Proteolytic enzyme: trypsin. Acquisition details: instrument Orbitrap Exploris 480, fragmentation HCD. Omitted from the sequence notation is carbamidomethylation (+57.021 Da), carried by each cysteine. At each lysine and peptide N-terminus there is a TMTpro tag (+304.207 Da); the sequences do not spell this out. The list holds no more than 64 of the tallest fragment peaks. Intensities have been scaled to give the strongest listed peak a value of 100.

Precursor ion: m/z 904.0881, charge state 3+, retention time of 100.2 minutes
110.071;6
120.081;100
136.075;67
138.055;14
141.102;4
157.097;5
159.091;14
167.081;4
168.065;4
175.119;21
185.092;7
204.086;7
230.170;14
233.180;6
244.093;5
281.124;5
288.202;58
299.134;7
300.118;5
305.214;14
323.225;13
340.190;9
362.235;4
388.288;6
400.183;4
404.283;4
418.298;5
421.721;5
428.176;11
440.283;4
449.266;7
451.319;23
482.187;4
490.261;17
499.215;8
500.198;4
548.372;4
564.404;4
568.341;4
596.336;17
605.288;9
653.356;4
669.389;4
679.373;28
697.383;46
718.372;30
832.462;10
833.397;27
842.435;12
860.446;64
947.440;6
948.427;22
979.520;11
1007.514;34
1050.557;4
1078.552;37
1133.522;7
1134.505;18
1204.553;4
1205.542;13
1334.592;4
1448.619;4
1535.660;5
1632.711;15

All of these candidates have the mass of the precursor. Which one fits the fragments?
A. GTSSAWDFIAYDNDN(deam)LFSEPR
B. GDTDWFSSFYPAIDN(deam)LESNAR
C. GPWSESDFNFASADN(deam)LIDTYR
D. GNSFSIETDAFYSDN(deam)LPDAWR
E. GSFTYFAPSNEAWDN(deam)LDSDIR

Option E, GSFTYFAPSNEAWDN(deam)LDSDIR.

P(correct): 99%
Peak annotations:
120.081	F immonium
136.075	Y immonium
157.097	internal-PS-CO
159.091	W immonium
167.081	internal-PS-H2O
175.119	y1
185.092	internal-PS
244.093	internal-NE
281.124	internal-PSN-H2O
288.202	y2
299.134	internal-PSN
305.214	tag ion
362.235	b1
428.176	internal-PSNE
449.266	b2
490.261	y4
499.215	internal-SFTY
568.341	a3
596.336	b3
605.288	y5
669.389	a4
679.373	b4-H2O
697.383	b4
718.372	y6
833.397	y7
842.435	b5-H2O
860.446	b5
948.427	y8
979.520	a6
1007.514	b6
1050.557	a7
1078.552	b7
1134.505	y9
1205.542	y10
1334.592	y11
1448.619	y12
1535.660	y13
1632.711	y14